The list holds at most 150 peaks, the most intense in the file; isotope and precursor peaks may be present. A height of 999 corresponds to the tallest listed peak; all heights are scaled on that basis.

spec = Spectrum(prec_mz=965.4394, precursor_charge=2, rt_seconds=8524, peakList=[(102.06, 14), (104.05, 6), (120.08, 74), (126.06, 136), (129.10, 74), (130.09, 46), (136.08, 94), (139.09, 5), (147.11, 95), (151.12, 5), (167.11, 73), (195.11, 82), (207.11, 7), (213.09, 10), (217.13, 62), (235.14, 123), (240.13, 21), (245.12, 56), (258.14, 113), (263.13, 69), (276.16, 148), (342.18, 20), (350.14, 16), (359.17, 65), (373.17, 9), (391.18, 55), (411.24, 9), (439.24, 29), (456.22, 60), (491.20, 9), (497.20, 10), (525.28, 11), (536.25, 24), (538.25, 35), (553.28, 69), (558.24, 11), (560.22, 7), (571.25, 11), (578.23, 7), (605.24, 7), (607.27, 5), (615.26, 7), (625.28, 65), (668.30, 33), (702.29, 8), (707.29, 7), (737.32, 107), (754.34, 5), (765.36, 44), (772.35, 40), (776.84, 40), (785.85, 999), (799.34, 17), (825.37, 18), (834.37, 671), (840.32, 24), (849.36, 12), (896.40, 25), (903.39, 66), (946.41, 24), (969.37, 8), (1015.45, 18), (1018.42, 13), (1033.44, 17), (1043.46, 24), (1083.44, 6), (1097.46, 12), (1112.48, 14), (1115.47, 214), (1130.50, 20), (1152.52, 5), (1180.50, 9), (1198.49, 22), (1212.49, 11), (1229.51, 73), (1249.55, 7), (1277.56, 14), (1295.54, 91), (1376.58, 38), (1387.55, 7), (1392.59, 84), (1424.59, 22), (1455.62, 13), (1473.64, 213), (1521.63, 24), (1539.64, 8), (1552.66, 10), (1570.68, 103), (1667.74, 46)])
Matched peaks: [(147.11, "y1 +K"), (276.16, "y2 +E"), (391.18, "y3 +D"), (538.25, "y4 +F"), (625.28, "y5 +S"), (772.35, "y6 +F"), (903.39, "y7 +M"), (1018.42, "y8 +D"), (1115.47, "y9 +P"), (558.24, "y9++"), (1229.51, "y10 +N"), (615.26, "y10++"), (1376.58, "y11 +F"), (1473.64, "y12 +P"), (737.32, "y12++"), (1570.68, "y13 +P"), (785.85, "y13++"), (1667.74, "y14 +P"), (834.37, "y14++"), (129.10, "y1-H2O"), (130.09, "y1-NH3"), (258.14, "y2-H2O"), (373.17, "y3-H2O"), (607.27, "y5-H2O"), (754.34, "y6-H2O"), (1097.46, "y9-H2O"), (1212.49, "y10-NH3"), (1455.62, "y12-H2O"), (776.84, "y13-H2O++"), (825.37, "y14-H2O++"), (342.18, "b3-H2O"), (235.14, "a2"), (195.11, "internal PP"), (350.14, "internal SFD"), (359.17, "internal PFN"), (456.22, "internal PPFN"), (491.20, "internal PDMF"), (497.20, "internal FSFD"), (553.28, "internal PPPFN"), (571.25, "internal PFNPD"), (578.23, "internal PDMFS"), (668.30, "internal PPFNPD"), (702.29, "internal PFNPDM"), (102.06, "immonium E"), (104.05, "immonium M"), (120.08, "immonium F"), (136.08, "immonium Y")]
Candidate: YVPPPFNPDMFSFDEK
Est. probability: 99%
Modifications: none; Calculated monoisotopic mass: 1928.8655 Da; Share of listed intensity explained: 79%; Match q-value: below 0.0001; From protein: Albumin (ALB, P19121); Position in protein: 525-540; Observed mass: 1928.864 Da

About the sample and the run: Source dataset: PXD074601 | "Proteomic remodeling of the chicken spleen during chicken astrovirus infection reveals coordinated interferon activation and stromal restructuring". Sample species: Gallus gallus. The sample: strain: specific-pathogen-free White Leghorn; material: spleen; time: 4 days post-infection. Peptides were generated by digestion with trypsin. Measurements were performed with Q Exactive as the instrument.